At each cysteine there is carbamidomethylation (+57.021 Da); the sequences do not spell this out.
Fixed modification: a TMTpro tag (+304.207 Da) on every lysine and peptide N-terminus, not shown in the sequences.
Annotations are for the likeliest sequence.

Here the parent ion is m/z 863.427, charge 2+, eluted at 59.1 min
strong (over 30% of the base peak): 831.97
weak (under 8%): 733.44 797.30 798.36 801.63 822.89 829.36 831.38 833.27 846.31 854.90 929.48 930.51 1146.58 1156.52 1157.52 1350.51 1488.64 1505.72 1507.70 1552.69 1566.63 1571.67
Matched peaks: 797.30 b4
Peptide candidates: {"M[+15.9949]ETDCGPIVLDR": "60%"}
Measured neutral mass: 1724.839 Da

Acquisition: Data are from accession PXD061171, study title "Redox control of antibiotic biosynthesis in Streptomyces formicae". The specimen is from Streptomyces formicae. Sample conditions: material: whole-cell biomass; medium: SFM agar; time: 5 days growth. The protein sample was treated with trypsin for digestion. Fragment spectra were generated by CID and measured on Orbitrap Eclipse. Expect fragment mass errors of up to 0.5 m/z.